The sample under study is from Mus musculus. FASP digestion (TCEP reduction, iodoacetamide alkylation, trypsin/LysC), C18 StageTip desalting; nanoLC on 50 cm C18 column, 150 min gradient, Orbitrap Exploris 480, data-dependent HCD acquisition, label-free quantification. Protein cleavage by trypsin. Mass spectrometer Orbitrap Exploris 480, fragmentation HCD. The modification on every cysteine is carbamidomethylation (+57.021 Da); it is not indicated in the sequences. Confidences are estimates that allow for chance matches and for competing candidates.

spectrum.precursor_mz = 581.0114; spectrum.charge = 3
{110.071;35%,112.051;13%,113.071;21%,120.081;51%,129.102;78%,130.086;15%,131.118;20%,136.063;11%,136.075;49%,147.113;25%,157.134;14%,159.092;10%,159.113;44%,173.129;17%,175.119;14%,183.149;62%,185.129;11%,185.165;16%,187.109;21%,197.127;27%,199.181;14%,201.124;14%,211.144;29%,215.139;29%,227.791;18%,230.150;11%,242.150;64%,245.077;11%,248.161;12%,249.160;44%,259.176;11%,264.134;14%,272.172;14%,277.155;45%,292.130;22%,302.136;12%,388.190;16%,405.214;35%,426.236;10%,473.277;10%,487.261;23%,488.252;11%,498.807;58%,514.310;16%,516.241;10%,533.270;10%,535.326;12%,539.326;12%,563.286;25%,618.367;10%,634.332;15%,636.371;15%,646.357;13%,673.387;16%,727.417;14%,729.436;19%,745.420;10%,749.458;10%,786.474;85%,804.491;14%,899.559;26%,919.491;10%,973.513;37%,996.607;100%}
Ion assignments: 147.113 y1 +K; 248.161 y2 +T; 673.387 y6; 786.474 y7 +L; 899.559 y8 +I; 996.607 y9 +P; 498.807 y9++; 242.150 b3 +GAL; 533.270 b5 +QY; 646.357 b6 +L; 745.420 b7 +V; 129.102 y1-H2O; 130.086 y1-NH3; 230.150 y2-H2O; 516.241 b5-NH3; 727.417 b7-H2O; 405.214 int. LQY; 426.236 int. LT(-18.01)QT; 473.277 int. YLVP; 535.326 int. PILT(-18.01)Q; 636.371 int. PILT(-18.01)QT; 136.075 immonium Y
Best match: GALQYLVPILT(-18.01)QTLTK
P(correct): 40%
Alternative assignments: GALQYLVPILTQT(-18.01)LTK, 40%
Species: Mus musculus; Precursor neutral mass: 1740.012 Da